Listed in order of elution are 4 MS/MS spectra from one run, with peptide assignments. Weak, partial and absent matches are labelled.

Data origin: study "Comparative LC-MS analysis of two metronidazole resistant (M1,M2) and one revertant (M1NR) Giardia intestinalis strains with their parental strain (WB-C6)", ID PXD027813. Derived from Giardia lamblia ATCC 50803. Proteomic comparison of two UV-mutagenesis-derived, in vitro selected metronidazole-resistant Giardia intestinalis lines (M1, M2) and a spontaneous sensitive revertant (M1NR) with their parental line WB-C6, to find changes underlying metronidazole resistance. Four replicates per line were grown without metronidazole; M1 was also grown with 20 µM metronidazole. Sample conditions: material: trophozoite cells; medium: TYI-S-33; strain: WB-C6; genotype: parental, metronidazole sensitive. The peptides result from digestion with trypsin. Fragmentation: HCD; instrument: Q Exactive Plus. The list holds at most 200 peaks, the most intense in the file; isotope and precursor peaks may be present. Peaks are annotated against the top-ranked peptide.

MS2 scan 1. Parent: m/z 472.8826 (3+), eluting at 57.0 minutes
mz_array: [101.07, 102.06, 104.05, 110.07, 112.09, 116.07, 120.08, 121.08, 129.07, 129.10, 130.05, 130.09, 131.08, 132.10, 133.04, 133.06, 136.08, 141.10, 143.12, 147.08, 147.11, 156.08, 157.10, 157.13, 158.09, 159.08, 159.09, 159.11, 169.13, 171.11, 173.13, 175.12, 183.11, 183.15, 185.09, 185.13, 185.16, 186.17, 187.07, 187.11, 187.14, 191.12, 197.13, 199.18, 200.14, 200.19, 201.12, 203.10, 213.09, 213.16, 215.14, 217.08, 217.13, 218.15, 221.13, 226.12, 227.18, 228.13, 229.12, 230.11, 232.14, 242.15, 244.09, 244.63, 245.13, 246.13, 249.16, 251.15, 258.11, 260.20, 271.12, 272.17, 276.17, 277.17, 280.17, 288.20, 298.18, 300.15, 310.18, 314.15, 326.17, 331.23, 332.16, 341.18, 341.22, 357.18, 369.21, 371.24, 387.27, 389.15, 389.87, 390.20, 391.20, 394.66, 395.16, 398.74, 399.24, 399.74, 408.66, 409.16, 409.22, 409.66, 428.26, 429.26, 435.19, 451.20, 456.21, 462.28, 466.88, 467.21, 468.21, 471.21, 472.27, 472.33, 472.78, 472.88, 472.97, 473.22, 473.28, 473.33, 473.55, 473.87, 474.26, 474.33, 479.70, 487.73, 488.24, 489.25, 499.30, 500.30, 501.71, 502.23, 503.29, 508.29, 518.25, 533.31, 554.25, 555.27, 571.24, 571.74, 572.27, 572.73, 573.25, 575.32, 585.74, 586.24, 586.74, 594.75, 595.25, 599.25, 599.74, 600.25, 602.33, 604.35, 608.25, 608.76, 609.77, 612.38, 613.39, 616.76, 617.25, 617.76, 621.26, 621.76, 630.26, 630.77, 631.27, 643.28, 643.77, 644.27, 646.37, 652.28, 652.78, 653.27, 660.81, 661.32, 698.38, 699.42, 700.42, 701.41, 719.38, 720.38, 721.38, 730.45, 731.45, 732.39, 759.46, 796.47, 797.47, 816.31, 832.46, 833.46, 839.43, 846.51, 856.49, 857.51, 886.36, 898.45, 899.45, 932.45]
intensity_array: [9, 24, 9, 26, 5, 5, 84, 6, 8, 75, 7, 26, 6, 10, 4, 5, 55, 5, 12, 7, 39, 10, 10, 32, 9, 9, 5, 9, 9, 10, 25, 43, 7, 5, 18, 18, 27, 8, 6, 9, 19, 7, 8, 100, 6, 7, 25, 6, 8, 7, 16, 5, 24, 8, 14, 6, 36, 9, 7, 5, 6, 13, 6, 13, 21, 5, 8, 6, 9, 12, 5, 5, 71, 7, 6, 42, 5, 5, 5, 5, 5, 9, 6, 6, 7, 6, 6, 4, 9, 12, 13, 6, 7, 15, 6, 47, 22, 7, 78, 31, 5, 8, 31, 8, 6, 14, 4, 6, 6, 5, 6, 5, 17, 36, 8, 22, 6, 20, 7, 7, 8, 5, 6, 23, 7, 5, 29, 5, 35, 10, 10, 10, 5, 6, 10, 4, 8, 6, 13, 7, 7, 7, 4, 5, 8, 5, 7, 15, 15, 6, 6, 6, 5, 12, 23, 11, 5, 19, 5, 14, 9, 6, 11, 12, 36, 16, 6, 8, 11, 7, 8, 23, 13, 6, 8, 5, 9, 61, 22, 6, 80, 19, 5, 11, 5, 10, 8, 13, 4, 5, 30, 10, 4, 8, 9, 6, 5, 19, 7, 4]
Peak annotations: 175.12 y1; 276.17 y2; 391.20 y3; 488.24 y4; 244.63 y4²⁺; 501.71 y8²⁺; 616.76 y10²⁺; 652.28 y11²⁺; 435.19 y11³⁺; 185.13 b2; 816.31 b7; 158.09 y1-NH3; 643.77 y11-NH3²⁺; 157.13 a2; 466.88 prec-H2O³⁺; 472.88 prec³⁺; 102.06 imm(E); 112.09 imm(R-NH3); 136.08 imm(Y); 277.17 y2 iso1; 467.21 prec-H2O³⁺ iso1; 473.22 prec³⁺ iso1; 489.25 y4 iso1; 644.27 y11-NH3²⁺ iso1; 652.78 y11²⁺ iso1
Candidate peptides: {"LATEYAELPDTR, carrying a calcium ion in place of two protons (+37.947 Da) at an undetermined site": "90%"}
Observed mass: 1415.626 Da

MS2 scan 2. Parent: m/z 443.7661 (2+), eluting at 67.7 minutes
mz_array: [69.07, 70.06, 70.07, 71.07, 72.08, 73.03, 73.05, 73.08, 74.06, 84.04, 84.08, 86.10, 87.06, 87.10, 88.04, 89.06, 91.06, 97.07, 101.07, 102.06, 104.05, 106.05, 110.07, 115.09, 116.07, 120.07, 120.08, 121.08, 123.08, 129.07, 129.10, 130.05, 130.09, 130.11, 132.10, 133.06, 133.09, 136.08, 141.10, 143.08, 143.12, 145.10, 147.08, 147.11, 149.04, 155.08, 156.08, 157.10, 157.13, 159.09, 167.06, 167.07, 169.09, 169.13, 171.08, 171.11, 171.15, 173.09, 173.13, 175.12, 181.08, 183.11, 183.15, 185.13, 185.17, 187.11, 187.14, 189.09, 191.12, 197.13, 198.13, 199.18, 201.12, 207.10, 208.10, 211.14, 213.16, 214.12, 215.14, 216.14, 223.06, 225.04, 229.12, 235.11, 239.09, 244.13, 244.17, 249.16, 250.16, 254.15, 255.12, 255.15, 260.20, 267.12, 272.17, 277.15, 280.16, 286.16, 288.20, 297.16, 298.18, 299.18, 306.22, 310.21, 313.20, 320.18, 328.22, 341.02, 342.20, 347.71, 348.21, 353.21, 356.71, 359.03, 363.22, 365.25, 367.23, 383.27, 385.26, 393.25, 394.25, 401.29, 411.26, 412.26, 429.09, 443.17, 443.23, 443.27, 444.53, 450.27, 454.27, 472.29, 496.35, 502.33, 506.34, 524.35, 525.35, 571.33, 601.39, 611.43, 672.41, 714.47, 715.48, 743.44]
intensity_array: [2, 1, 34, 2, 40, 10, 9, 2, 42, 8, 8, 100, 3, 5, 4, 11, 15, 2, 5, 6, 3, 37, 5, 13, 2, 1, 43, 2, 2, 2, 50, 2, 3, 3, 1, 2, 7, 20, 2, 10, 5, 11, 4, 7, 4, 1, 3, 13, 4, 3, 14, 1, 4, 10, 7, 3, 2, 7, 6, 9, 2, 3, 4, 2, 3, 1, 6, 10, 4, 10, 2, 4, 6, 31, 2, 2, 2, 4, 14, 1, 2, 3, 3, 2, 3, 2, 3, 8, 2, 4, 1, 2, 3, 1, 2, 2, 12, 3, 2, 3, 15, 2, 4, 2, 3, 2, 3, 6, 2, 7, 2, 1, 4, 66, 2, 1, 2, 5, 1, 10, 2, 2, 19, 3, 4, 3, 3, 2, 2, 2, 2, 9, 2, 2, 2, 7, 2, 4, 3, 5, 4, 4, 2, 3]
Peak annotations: no ion series assigned
Candidate peptides: no peptide assigned
Observed mass: 885.518 Da

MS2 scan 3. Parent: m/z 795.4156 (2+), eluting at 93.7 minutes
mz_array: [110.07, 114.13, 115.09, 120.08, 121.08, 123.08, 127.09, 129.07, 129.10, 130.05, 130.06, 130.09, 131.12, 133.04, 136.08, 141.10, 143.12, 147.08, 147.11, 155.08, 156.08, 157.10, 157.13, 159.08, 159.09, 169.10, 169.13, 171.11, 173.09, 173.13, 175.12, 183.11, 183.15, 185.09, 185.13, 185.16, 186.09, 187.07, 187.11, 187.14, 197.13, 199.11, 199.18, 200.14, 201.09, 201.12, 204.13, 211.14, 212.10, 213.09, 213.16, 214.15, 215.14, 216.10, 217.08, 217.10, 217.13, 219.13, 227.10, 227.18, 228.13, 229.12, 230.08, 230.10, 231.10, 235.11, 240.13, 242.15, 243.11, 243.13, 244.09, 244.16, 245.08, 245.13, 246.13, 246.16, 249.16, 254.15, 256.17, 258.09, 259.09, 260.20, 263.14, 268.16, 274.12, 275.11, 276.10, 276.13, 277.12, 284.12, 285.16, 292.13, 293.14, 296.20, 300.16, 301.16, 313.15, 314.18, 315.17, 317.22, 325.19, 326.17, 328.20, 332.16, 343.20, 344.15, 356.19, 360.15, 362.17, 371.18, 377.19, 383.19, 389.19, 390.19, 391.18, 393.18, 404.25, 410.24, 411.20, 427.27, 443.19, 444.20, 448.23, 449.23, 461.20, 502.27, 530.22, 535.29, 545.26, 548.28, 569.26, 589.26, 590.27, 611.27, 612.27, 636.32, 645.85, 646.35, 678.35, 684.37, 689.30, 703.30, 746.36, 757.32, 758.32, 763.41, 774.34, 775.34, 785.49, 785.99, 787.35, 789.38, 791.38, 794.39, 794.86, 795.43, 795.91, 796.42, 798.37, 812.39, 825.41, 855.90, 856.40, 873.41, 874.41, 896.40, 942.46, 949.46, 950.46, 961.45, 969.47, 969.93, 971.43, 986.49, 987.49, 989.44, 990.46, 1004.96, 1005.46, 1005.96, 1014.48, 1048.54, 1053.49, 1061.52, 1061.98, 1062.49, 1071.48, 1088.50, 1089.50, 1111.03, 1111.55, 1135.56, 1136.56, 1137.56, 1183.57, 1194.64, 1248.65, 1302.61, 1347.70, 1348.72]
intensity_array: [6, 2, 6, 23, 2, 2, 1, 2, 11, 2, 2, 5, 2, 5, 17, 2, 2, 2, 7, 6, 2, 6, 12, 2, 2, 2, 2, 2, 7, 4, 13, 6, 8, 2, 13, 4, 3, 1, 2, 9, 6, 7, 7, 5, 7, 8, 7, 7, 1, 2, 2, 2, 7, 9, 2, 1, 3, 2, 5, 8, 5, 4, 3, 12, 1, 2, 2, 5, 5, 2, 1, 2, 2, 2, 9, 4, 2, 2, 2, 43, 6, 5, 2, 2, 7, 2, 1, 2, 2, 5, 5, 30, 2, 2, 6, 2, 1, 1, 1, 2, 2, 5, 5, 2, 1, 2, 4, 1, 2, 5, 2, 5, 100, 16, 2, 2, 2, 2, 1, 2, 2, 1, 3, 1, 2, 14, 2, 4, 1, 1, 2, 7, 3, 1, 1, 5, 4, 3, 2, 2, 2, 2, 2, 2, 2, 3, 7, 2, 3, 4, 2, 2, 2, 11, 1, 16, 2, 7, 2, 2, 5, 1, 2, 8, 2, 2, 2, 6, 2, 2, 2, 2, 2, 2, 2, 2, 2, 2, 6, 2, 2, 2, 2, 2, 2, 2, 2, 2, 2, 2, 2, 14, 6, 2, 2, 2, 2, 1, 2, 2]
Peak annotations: 147.11 y1; 204.13 y2; 317.22 y3; 404.25 y4; 535.29 y5; 763.41 y7; 949.46 y8; 1048.54 y9; 1135.56 y10; 1248.65 y11; 157.10 b2; 228.13 b3; 285.16 b4; 130.09 y1-NH3; 187.11 y2-NH3; 129.10 a2; 200.14 a3; 950.46 y8 iso1; 1136.56 y10 iso1; 1137.56 y10 iso2
Candidate peptides: {"VGAGGLSVE(cam)DLMSLGK": "35%"}
Observed mass: 1588.817 Da

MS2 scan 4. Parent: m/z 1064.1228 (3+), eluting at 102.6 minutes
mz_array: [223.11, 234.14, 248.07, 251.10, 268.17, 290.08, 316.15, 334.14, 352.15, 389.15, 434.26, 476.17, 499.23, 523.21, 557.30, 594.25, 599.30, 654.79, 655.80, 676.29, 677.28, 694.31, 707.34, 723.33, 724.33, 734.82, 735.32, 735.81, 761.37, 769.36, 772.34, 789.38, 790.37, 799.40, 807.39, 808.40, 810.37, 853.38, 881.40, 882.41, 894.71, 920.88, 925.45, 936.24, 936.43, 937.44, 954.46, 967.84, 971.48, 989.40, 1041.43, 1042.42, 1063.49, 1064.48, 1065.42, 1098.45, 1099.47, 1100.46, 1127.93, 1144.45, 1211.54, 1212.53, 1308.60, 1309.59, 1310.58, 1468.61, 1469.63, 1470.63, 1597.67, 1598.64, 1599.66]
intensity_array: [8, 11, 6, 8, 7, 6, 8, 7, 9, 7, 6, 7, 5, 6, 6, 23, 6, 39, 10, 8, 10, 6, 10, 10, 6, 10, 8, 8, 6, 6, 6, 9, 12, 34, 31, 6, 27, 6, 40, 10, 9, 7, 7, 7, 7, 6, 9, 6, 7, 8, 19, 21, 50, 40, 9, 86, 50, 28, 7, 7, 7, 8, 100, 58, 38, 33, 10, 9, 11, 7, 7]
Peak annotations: 234.14 y2; 434.26 y4; 723.33 y6; 810.37 y7; 881.40 y8; 1041.43 y9; 1098.45 y10; 1211.54 y11; 1308.60 y12; 654.79 y12²⁺; 1468.61 y13; 734.82 y13²⁺; 1597.67 y14; 251.10 b2; 352.15 b3; 694.31 b6; 807.39 b7; 954.46 b8; 334.14 b3-H2O; 676.29 b6-H2O; 677.28 b6-NH3; 789.38 b7-H2O; 790.37 b7-NH3; 936.43 b8-H2O; 223.11 a2; 248.07 internal-SC(cam); 268.17 internal-PLG; 290.08 internal-EC(cam); 389.15 internal-C(cam)VE; 724.33 y6 iso1; 735.32 y13²⁺ iso1; 882.41 y8 iso1; 937.44 b8-H2O iso1
Candidate peptides: {"SYTLDNIFYESC(cam)VEC(cam)PLGC(cam)ASC(cam)ESLSK selected as M+1": "99%"}
Modified residues: carbamidomethylation on C12, carbamidomethylation on C15, carbamidomethylation on C19 and carbamidomethylation on C22
Observed mass: 3189.347 Da (M+1 peak)